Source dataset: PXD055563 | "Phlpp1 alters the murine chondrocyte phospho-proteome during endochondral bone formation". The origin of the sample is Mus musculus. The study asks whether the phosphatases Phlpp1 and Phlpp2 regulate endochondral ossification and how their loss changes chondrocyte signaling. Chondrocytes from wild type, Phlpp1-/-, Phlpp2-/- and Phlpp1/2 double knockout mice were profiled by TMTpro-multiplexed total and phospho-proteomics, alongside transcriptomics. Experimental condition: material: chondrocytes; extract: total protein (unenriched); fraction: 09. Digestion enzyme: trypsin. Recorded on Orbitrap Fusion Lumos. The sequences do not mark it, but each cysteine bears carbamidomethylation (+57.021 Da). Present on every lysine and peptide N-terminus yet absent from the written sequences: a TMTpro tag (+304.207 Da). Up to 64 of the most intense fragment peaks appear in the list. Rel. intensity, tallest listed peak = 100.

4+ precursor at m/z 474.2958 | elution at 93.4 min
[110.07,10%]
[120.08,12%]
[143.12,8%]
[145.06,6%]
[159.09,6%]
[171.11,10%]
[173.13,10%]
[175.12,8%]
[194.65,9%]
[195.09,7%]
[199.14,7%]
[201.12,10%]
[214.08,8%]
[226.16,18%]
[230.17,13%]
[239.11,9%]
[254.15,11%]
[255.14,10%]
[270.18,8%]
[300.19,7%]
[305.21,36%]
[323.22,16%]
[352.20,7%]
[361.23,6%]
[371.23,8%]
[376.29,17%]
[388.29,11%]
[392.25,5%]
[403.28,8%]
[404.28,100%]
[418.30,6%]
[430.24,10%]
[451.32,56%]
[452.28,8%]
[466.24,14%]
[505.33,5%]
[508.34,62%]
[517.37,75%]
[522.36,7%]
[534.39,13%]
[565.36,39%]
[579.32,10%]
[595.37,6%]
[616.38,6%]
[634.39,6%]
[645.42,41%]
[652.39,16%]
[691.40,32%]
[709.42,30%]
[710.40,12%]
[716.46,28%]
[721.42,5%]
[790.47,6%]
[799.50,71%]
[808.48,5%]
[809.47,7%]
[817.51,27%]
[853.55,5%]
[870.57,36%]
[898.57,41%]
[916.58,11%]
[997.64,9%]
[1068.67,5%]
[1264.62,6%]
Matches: {"VLQATVVAVGSGGK": "confident"}
Modified residues: only the fixed ones | Calculated mass: 1893.1544 Da | Share of listed intensity explained: 72% | Residues whose order the peaks leave open: V7-A8
Peaks accounted for:
[110.07,10%] (?)
[120.08,12%] (?)
[143.12,8%] (int. VA-CO)
[145.06,6%] (int. GS)
[159.09,6%] (?)
[171.11,10%] (int. VA)
[173.13,10%] (int. TV-CO)
[175.12,8%] (?)
[194.65,9%] (?)
[195.09,7%] (?)
[199.14,7%] (int. VV)
[201.12,10%] (int. TV)
[214.08,8%] (?)
[226.16,18%] (y1++)
[230.17,13%] (?)
[239.11,9%] (?)
[254.15,11%] (?)
[255.14,10%] (?)
[270.18,8%] (int. VVA)
[300.19,7%] (int. TVV)
[305.21,36%] (whole tag)
[323.22,16%] (?)
[352.20,7%] (?)
[361.23,6%] (?)
[371.23,8%] (int. ATVV)
[376.29,17%] (a1)
[388.29,11%] (?)
[392.25,5%] (?)
[403.28,8%] (?)
[404.28,100%] (b1)
[418.30,6%] (?)
[430.24,10%] (?)
[451.32,56%] (y1)
[452.28,8%] (?)
[466.24,14%] (?)
[505.33,5%] (?)
[508.34,62%] (y2)
[517.37,75%] (b2)
[522.36,7%] (?)
[534.39,13%] (?)
[565.36,39%] (y3)
[579.32,10%] (?)
[595.37,6%] (?)
[616.38,6%] (?)
[634.39,6%] (y4-H2O)
[645.42,41%] (b3)
[652.39,16%] (y4)
[691.40,32%] (y5-H2O)
[709.42,30%] (y5)
[710.40,12%] (?)
[716.46,28%] (b4)
[721.42,5%] (?)
[790.47,6%] (y6-H2O)
[799.50,71%] (b5-H2O)
[808.48,5%] (y6)
[809.47,7%] (?)
[817.51,27%] (b5)
[853.55,5%] (?)
[870.57,36%] (?)
[898.57,41%] (b6-H2O)
[916.58,11%] (b6)
[997.64,9%] (b7-H2O)
[1068.67,5%] (b8-H2O)
[1264.62,6%] (?)